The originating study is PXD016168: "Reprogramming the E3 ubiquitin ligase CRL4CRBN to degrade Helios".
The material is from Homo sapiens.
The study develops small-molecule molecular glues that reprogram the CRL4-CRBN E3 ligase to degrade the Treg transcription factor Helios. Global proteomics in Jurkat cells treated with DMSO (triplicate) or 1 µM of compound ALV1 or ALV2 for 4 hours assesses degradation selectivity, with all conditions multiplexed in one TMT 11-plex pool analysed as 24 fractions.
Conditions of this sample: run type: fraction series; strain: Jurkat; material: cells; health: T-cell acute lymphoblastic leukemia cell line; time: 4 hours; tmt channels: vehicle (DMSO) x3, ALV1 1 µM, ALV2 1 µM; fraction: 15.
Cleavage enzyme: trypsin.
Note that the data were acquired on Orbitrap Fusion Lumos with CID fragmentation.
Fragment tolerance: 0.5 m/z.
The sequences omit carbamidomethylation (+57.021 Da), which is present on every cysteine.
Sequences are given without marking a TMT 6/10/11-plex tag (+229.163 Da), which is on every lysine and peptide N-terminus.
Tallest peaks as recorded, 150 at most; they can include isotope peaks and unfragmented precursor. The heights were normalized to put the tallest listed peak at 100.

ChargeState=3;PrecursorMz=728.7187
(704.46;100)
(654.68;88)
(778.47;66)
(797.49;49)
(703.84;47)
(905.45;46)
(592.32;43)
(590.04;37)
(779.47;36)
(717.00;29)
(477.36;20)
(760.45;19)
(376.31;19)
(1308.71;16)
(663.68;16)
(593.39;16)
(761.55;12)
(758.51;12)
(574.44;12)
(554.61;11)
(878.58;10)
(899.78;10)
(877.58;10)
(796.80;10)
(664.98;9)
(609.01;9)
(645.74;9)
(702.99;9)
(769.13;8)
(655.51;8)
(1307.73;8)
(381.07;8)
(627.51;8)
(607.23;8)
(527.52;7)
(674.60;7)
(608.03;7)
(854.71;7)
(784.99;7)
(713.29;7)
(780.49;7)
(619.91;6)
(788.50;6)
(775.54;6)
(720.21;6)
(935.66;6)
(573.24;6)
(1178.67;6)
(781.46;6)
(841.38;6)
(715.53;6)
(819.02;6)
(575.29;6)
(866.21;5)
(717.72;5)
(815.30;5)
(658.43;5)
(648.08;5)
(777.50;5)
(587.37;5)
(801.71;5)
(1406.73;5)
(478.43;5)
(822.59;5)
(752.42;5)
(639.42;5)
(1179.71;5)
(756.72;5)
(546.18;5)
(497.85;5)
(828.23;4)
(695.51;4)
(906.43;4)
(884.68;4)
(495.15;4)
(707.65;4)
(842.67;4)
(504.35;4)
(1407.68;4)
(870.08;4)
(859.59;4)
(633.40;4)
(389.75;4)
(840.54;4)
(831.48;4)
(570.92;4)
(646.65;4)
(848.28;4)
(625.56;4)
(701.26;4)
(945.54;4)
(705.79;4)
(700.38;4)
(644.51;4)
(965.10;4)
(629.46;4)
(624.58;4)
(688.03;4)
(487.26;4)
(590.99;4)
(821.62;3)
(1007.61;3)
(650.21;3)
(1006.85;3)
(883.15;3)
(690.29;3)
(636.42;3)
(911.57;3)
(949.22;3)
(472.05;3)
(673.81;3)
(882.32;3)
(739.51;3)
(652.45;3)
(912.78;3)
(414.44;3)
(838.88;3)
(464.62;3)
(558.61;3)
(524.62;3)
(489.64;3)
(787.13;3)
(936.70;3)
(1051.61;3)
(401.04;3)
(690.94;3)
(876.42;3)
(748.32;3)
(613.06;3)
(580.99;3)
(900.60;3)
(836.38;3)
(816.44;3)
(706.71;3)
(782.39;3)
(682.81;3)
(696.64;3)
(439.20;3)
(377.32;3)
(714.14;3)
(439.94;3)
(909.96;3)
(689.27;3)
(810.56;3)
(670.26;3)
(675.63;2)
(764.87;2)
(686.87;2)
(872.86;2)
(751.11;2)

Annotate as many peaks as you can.
  376.31 y(1)
  377.32 y(1) M+1
  477.36 y(2)
  478.43 y(2) M+1
  554.61 b(8) 2+
  574.44 y(3)-H2O
  575.29 y(3)-H2O M+1
  590.04 b(9) 2+
  592.32 y(3)
  593.39 y(3) M+1
  654.68 b(10) 2+
  658.43 b(4)
  703.84 b(11) 2+
  760.45 y(4)-H2O
  761.55 y(4)-H2O M+1
  778.47 y(4)
  779.47 y(4) M+1
  796.80 b(12) 2+
  877.58 y(5)
  1178.67 b(9)
  1179.71 b(9) M+1
  1307.73 b(10)
  1406.73 b(11)
  1407.68 b(11) M+1

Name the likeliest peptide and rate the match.
LIAMYNDGAEVWDTK 99%

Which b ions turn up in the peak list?
b4, b8, b9, b10, b11 and b12.